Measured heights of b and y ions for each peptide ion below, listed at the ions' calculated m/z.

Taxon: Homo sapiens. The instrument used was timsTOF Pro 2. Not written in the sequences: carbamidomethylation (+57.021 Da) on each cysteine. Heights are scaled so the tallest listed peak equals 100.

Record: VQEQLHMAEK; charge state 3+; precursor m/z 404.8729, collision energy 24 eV
276.1554	32	y2
308.1496	95	y5++
347.1925	92	y3
357.1768	31	b3
428.7209	67	y7++
478.2330	85	y4
485.2354	55	b4
493.2422	88	y8++
615.2919	100	y5
728.3760	97	y6
856.4346	59	y7
985.4772	13	y8

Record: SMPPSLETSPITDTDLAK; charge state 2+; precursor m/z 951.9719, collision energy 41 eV
316.1326	53	b3
413.1853	100	b4
500.2173	20	b5
547.3086	57	y5
613.3014	20	b6
662.3356	24	y6
742.3440	57	b7
763.3832	20	y7
843.3917	47	b8
973.5201	22	y9
1161.5997	51	y11

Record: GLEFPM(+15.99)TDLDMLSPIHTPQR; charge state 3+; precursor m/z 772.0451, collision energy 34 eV
251.1426	8	y4++
300.1554	18	b3
400.2303	25	y3
424.7405	32	y7++
447.2238	31	b4
468.2565	10	y8++
501.2780	20	y4
590.3188	16	y10++
638.3369	12	y5
647.8323	12	y11++
691.3120	4	b6
751.4210	13	y6
812.4116	22	y14++
848.4737	15	y7
885.9293	12	y15++
907.3866	4	b8
934.4557	100	y16++
935.5057	11	y8
1006.4788	20	b18++
1007.9899	10	y17++
1020.4706	14	b9
1048.5898	4	y9
1072.5112	4	y18++
1179.6302	9	y10

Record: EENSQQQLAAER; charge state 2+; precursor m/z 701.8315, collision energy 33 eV
259.0925	38	b2
304.1616	17	y2
373.1354	44	b3
375.1987	100	y3
446.2358	17	y4
460.1674	32	b4
559.3198	38	y5
588.2260	17	b5
687.3784	33	y6
716.2845	17	b6
815.4370	20	y7
943.4955	17	y8
957.4272	10	b8
1030.5276	26	y9
1144.5706	33	y10

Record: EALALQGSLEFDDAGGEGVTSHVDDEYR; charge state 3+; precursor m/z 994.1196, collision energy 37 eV
201.0870	68	b2
385.2082	100	b4
498.2922	75	b5
582.2518	93	y4
626.3508	55	b6
683.3723	43	b7
697.2787	89	y5
770.4043	71	b8
796.3472	98	y6
796.3528	77	y15++
911.3798	68	y17++
984.9139	38	y18++
1049.4352	20	y19++
1242.0333	20	y23++
1334.0939	18	y25++

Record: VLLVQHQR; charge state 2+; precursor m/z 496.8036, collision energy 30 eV
326.2438	30	b3
440.2365	17	y3
568.2950	49	y4
667.3635	56	y5
690.4297	7	b6
780.4475	100	y6
818.4883	7	b7
893.5316	9	y7

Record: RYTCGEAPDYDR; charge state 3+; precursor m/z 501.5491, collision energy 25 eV
291.1287	86	b4++
320.1717	81	b2
333.1481	81	y5++
453.2092	46	y3
568.2361	61	y4
581.2501	65	b4
638.2715	47	b5
665.2889	98	y5
736.3260	100	y6
767.3141	84	b6
838.3512	47	b7

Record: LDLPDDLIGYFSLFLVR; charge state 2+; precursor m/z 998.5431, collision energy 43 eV
387.2714	57	y3
534.3398	56	y4
554.2820	71	b5
669.3090	38	b6
734.4559	14	y6
782.3931	36	b7
881.5244	100	y7
895.4771	14	b8
1101.6091	31	y9
1115.5619	14	b10
1214.6932	32	y10

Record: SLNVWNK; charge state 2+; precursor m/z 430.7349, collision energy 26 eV
261.1557	42	y2
315.1663	39	b3
414.2347	29	b4
447.2350	100	y3
546.3035	17	y4
600.3140	14	b5
660.3464	49	y5
773.4304	21	y6

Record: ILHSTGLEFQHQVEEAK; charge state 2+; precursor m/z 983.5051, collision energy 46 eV
347.1925	67	y3
364.2343	85	b3
451.2664	77	b4
476.2351	37	y4
552.3140	40	b5
575.3035	63	y5
609.3355	100	b6
703.3621	45	y6
722.4196	67	b7
840.4210	35	y7
851.4622	90	b8
968.4796	93	y8
1126.5891	17	b10
1263.6481	17	b11

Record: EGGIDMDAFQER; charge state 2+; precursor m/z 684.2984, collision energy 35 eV
244.0928	58	b3
304.1616	33	y2
432.2201	70	y3
472.2038	55	b5
579.2885	38	y4
650.3256	26	y5
765.3526	100	y6
789.3083	24	b8
896.3931	29	y7
1011.4200	54	y8
1238.5470	27	y11

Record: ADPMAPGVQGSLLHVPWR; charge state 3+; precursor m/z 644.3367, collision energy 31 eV
284.1241	50	b3
347.6928	69	y5++
361.1983	41	y2
415.1646	41	b4
458.2510	66	y3
486.2017	99	b5
532.8036	94	y9++
557.3195	30	y4
596.8329	67	y10++
646.3671	77	y11++
694.3784	28	y5
723.4042	64	y13++
737.3796	14	b15++
739.3444	49	b8
758.9228	60	y14++
807.4624	100	y6
824.4431	12	y15++
872.9694	24	y16++
920.5465	41	y7
1007.5785	27	y8
1064.6000	13	y9
1445.8011	14	y13